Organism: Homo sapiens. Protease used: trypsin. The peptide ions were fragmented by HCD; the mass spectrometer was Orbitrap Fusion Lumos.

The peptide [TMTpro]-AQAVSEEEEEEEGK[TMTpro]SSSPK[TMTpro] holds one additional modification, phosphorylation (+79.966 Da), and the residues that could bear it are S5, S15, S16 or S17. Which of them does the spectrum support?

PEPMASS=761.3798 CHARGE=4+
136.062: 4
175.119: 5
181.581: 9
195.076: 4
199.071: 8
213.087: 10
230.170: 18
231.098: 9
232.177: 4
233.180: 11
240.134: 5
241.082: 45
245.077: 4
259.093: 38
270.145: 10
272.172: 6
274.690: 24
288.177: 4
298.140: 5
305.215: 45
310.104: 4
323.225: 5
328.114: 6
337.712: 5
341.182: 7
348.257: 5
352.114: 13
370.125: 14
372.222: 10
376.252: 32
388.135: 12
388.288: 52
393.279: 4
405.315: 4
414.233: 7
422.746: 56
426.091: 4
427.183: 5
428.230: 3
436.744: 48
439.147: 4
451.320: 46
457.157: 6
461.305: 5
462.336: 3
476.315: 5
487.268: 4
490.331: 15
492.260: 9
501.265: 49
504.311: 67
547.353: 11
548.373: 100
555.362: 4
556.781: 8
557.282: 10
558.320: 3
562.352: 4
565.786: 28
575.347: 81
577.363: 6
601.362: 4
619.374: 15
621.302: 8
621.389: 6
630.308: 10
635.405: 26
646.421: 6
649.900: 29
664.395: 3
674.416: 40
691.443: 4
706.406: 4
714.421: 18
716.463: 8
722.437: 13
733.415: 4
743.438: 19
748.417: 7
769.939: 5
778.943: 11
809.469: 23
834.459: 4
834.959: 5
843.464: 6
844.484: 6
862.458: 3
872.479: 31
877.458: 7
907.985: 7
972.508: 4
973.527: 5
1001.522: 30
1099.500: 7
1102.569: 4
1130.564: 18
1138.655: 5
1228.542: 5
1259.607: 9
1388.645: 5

The answer is S5, corresponding to [TMTpro]-AQAVS[Phospho]EEEEEEEGK[TMTpro]SSSPK[TMTpro]. The site that agrees with y7++ at 649.900, y8++ at 714.421 and y5 at 809.469 is S5 and not S15. S5 fits y7++ at 649.900, y8++ at 714.421 and y5 at 809.469; the alternative, S16, fails to. S5 fits y3 at 635.405, y7++ at 649.900 and y5 at 809.469; the alternative, S17, fails to.

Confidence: 99%
Peak annotations:
  451.320 y1
  548.373 y2
  274.690 y2++
  635.405 y3
  722.437 y4
  809.469 y5
  621.389 y6++
  649.900 y7++
  714.421 y8++
  778.943 y9++
  843.464 y10++
  907.985 y11++
  972.508 y12++
  376.252 b1
  504.311 b2
  575.347 b3
  674.416 b4
  1099.500 b7
  1228.542 b8
  769.939 y9-H2O++
  834.459 y10-H2O++
  834.959 y10-NH3++
  558.320 b3-NH3
  743.438 b5-H3PO4
  872.479 b6-H3PO4
  1001.522 b7-H3PO4
  1130.564 b8-H3PO4
  1259.607 b9-H3PO4
  1388.645 b10-H3PO4
  348.257 a1
  476.315 a2
  547.353 a3
  646.421 a4
  231.098 int. EE-CO
  241.082 int. EE-H2O
  259.093 int. EE
  370.125 int. EEE-H2O
  388.135 int. EEE
  426.091 int. S[Phospho]EE
  462.336 int. GK[TMTpro]-CO
  490.331 int. GK[TMTpro]
  577.363 int. GK[TMTpro]S
  601.362 int. EGK[TMTpro]-H2O
  619.374 int. EGK[TMTpro]
  664.395 int. GK[TMTpro]SS
  706.406 int. EGK[TMTpro]S
  748.417 int. EEGK[TMTpro]
  305.215 intact tag